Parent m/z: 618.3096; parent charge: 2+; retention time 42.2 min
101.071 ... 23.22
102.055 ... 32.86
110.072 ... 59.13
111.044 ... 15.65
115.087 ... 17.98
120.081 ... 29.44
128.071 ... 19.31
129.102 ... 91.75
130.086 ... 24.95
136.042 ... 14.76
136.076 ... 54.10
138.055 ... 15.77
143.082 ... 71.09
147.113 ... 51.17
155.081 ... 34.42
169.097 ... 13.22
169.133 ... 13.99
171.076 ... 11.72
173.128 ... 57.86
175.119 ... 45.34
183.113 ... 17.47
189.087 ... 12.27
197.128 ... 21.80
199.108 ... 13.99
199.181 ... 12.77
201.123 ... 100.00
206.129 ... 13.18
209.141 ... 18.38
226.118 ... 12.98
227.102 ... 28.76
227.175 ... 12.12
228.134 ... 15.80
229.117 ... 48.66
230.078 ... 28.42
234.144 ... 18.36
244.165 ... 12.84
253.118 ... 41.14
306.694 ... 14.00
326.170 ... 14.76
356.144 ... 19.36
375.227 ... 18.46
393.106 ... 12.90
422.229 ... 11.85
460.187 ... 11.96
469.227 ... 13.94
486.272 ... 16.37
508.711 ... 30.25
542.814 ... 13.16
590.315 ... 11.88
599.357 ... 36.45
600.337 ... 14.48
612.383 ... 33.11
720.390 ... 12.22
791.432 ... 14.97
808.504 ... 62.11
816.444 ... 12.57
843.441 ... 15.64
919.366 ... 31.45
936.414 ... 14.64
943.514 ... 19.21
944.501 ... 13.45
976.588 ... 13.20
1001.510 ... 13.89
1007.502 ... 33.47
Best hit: VESEAELM[+15.9949]AIK (90%)
Modified residues: oxidation on M8; Elemental formula: C52H90N12O20S; Precursor mass error: -5.5 ppm; Matched intensity: 25%; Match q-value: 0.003; Protein's organism: Drosophila melanogaster
Marked peaks:
| m/z | ion |
|---|---|
| 102.055 | imm(E) |
| 129.102 | y(1)-H2O |
| 130.086 | y(1)-NH3 |
| 147.113 | y(1) |
| 201.123 | a(2) |
| 229.117 | b(2) |
| 720.390 | y(6) |
| 791.432 | y(7) |
| 1007.502 | y(9) |

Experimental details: Sample source (organism): Drosophila melanogaster. The sample was digested using trypsin. Instrument: Q Exactive; fragmentation: HCD.